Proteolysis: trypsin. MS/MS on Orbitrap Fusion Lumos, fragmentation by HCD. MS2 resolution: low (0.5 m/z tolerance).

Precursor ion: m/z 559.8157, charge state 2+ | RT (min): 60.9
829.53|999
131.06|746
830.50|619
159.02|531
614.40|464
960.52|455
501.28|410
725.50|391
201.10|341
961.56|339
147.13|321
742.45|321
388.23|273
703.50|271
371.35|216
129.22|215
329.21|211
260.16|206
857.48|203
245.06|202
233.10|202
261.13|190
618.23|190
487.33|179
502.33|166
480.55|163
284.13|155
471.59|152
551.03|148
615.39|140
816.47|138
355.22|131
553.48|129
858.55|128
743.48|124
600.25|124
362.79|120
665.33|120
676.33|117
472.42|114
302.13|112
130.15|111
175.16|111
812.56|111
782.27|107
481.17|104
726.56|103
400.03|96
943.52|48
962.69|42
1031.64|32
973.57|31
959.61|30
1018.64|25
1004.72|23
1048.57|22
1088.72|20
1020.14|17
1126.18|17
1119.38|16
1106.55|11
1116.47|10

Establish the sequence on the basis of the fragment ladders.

The neutral mass is 1117.617 Da for the 2+ precursor at m/z 559.8157.

With water plus a proton (19.018) as the starting point, the y ladder from the C-terminus reads:
y1 147.13: +128.11 = K/Q
y2 260.16: +113.03 = L/I
y3 388.23: +128.07 = K/Q
y4 501.28: +113.05 = L/I
y5 614.40: +113.12 = L/I
y6 742.45: +128.05 = K/Q
y7 829.53: +87.08 = S
y8 960.52: +130.99 = M
y9 1031.64: +71.12 = A
Subtracting the last y ion from MH+: 86.98 = S

Series: b; read from: N-terminus; start: a proton (1.007):
b2 159.02: +158.01 = a gap, perhaps A + S, or G + T
b? 618.23: +459.21 = an unassigned stretch

With a calculated mass of 1117.617 Da, SAMSQLLQLK is the matched peptide. These steps cannot tell L from I or K from Q.

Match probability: 0.99
Explained peaks:
- a2, 131.06
- y1, 147.13
- b2, 159.02
- y2, 260.16
- y3, 388.23
- y4, 501.28
- y4 isotope, 502.33
- p-H2O(2+), 551.03
- b6-H2O, 600.25
- y5, 614.40
- y5 isotope, 615.39
- b6, 618.23
- y6, 742.45
- y6 isotope, 743.48
- y7, 829.53
- y7 isotope, 830.50
- y8-NH3, 943.52
- y8, 960.52
- y8 isotope, 961.56
- y9, 1031.64